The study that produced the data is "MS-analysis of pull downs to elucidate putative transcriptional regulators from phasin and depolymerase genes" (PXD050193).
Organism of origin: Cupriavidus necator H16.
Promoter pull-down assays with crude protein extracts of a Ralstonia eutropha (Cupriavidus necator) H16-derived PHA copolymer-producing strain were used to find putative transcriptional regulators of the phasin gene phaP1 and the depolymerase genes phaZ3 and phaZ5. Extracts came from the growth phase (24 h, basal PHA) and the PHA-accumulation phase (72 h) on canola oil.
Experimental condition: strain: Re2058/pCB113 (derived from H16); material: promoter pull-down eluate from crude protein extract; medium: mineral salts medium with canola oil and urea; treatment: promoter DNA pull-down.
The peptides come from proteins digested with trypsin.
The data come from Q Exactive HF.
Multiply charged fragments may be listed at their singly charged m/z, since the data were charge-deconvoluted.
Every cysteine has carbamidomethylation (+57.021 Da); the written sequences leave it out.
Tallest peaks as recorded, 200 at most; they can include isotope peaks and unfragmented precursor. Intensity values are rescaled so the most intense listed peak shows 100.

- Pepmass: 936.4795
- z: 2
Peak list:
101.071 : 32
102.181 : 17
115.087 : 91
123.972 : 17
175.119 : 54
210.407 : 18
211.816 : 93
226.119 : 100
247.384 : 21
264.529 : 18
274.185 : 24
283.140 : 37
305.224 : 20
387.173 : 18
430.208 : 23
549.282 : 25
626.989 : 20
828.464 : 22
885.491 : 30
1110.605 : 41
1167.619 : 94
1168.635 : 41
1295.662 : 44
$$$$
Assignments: y1 +R 175.119, y2 +V 274.185, y7 828.464, y8 +G 885.491, y10 +PQ 1110.605, y11 +G 1167.619, y12 +Q 1295.662, b4 430.208, int GPQ 283.140, imm(Q) 101.071
Peptide call: FGPQFQGPQGGQQQLVR - almost certain, 99%
Modified residues: none
Elemental formula: C83H126N26O24
Mass error: +0.3 ppm
Share of listed intensity explained: 45%
Backbone bonds with an ion: 8 of 16
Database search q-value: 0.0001
Organism: Cupriavidus necator
Observed mass: 1870.944 Da
Stretches of unproven order: F1-Q4, P8-Q9, G11-L15